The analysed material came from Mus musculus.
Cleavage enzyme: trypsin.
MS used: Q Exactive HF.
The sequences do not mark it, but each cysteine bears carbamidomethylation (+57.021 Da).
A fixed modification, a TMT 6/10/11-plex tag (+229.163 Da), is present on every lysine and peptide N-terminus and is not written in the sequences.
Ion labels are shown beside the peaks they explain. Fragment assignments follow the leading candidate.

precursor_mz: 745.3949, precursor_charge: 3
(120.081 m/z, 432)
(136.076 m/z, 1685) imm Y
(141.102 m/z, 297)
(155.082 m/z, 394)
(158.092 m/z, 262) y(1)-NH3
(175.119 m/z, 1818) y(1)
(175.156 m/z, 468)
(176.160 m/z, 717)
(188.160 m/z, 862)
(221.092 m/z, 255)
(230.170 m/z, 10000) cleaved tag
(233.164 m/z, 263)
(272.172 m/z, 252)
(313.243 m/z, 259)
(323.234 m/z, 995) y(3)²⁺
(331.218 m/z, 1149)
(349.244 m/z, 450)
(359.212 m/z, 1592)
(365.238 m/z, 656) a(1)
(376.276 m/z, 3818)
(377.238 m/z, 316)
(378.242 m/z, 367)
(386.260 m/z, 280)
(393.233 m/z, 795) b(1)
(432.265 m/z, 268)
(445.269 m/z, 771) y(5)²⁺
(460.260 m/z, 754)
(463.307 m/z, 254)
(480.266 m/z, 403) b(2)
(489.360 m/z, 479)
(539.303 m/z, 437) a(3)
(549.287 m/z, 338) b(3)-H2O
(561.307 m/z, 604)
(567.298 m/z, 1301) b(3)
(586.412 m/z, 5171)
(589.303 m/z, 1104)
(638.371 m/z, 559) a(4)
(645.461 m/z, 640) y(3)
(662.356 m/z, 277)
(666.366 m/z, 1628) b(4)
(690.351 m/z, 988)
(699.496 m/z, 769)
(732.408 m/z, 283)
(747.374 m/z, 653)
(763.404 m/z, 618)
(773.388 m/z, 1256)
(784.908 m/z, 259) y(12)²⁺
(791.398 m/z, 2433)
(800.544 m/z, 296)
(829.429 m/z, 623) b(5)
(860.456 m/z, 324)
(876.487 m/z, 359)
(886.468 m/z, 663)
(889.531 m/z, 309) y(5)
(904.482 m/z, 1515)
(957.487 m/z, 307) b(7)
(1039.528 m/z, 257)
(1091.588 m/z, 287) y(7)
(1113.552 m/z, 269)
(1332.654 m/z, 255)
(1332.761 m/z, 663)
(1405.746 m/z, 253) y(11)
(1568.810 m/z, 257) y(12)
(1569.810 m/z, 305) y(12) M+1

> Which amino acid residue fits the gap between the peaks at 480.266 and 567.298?
Gap 87.032: serine (S), residue mass 87.032.

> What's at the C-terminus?
R, that is, arginine.

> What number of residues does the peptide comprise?
It contains 16 residues.

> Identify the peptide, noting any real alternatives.
YSSVYGASVSDEDLKR, high

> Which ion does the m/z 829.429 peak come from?
At m/z 829.429 the ion is b(5), which denotes the first 5 residues (YSSVY), charge 1+.